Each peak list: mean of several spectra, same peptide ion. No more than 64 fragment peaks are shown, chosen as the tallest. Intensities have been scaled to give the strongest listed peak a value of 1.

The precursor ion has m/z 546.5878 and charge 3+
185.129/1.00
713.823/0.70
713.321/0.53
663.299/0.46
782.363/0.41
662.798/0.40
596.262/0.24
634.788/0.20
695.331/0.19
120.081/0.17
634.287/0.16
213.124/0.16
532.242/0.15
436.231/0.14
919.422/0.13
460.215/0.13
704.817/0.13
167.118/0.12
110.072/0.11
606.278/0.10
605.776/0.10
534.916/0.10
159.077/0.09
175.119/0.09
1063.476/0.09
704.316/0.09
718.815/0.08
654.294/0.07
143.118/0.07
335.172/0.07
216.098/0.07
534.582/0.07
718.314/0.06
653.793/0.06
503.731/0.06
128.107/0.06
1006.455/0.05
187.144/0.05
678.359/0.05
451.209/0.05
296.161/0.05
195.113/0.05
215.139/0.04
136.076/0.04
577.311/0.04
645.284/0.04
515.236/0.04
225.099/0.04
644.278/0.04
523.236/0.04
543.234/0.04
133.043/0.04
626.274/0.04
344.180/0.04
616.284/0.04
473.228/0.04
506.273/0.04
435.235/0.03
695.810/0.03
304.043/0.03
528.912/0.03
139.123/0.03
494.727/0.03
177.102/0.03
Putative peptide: [Acetyl]-GLTGGFGSHSVC[Carbamidomethyl]GGFR (99%)
Elemental formula: C70H104N22O22S
Calculated mass: 1636.7416 Da
Matched intensity: 84%
Order taken from the database: G1-L2, G13-F15
Fragment ions:
| m/z | ion |
|---|---|
| 175.119 | y1 |
| 436.231 | y4 |
| 596.262 | y5 |
| 695.331 | y6 |
| 782.363 | y7 |
| 919.422 | y8 |
| 460.215 | y8++ |
| 1006.455 | y9 |
| 503.731 | y9++ |
| 1063.476 | y10 |
| 532.242 | y10++ |
| 605.776 | y11++ |
| 634.287 | y12++ |
| 662.798 | y13++ |
| 713.321 | y14++ |
| 213.124 | b2 |
| 451.209 | y8-H2O++ |
| 494.727 | y9-H2O++ |
| 523.236 | y10-H2O++ |
| 653.793 | y13-H2O++ |
| 704.316 | y14-H2O++ |
| 195.113 | b2-H2O |
| 296.161 | b3-H2O |
| 185.129 | a2 |
| 159.077 | int. TG |
| 187.144 | int. LT-CO |
| 215.139 | int. LT |
| 216.098 | int. TGG |
| 225.099 | int. SH |
| 110.072 | imm H |
| 120.081 | imm F |
| 133.043 | imm C(cam) |
| 606.278 | y11++ isotope |
| 634.788 | y12++ isotope |
| 654.294 | y13-H2O++ isotope |
| 663.299 | y13++ isotope |
| 704.817 | y14-H2O++ isotope |
| 713.823 | y14++ isotope |

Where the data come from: Taxonomy: Homo sapiens. For these spectra the fragmentation method was HCD.